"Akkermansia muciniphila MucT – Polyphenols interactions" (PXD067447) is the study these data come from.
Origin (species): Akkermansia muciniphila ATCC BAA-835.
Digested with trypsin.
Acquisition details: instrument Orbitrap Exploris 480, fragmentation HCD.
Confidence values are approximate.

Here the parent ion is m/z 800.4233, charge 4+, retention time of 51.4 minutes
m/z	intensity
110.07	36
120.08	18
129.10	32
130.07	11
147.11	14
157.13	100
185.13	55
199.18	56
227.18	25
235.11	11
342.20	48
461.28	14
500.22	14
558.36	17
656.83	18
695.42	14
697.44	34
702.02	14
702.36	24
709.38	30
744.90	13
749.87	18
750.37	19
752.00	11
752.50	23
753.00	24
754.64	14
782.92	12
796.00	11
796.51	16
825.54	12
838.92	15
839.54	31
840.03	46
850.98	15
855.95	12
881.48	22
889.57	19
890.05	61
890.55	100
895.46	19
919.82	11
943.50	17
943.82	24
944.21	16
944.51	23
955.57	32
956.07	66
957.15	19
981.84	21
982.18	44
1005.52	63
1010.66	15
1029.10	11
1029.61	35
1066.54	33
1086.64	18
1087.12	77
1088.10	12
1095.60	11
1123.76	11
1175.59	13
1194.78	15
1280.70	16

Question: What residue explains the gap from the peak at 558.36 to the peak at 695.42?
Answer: Delta = 137.06; match: histidine (H) (residue mass 137.06).

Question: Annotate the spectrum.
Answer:
147.11,y1+
558.36,y6+
695.42,y7+
881.48,y9+
1280.70,y14+
709.38,y15++
744.90,y16++
850.98,y18++
919.82,y26+++
943.50,y27+++
981.84,y28+++
1005.52,y29+++
185.13,b2+
1175.59,b11+
656.83,b12++
749.87,b13++
855.95,b15++
702.02,b20+++
129.10,y1-H2O+
157.13,a2+
110.07,Imm-H
120.08,Imm-F
702.36,b20+++ 13C
750.37,b13++ 13C
982.18,y28+++ 13C

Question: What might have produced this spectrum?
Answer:
* ALADACVDRLFHWVLAHGGAITGEHGIGLAK, very high